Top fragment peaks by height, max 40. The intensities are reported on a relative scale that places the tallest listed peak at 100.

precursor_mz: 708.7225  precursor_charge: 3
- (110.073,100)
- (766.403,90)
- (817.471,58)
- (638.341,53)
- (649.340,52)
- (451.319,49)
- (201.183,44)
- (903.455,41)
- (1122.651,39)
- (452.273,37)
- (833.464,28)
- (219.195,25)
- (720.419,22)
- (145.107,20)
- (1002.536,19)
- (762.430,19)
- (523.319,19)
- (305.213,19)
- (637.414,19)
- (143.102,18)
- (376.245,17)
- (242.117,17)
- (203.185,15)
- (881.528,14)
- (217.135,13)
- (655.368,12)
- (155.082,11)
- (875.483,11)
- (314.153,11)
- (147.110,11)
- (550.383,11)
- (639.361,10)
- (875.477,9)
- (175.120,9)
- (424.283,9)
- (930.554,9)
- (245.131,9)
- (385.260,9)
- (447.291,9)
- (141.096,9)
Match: [iTRAQ8plex]-AASDIAMTELPPTHPIR (confidence 98%)
PTMs: an iTRAQ 8-plex tag on the N-terminus
Error: +4.9 ppm
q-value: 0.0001
Protein match: 14-3-3 protein epsilon (YWHAE, P62258)
Peak annotations: [(110.073, "imm H"), (175.120, "y1"), (305.213, "tag ion"), (376.245, "b1"), (385.260, "y3"), (447.291, "b2"), (649.340, "b4"), (720.419, "y6"), (762.430, "b5"), (817.471, "y7"), (833.464, "b6"), (930.554, "y8")]

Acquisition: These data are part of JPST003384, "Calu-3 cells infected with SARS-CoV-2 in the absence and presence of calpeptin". The sample derives from Homo sapiens. Conditions of this sample: strain: Calu-3; material: cells. Protein digestion was performed with trypsin. The spectra were recorded on TripleTOF 5600.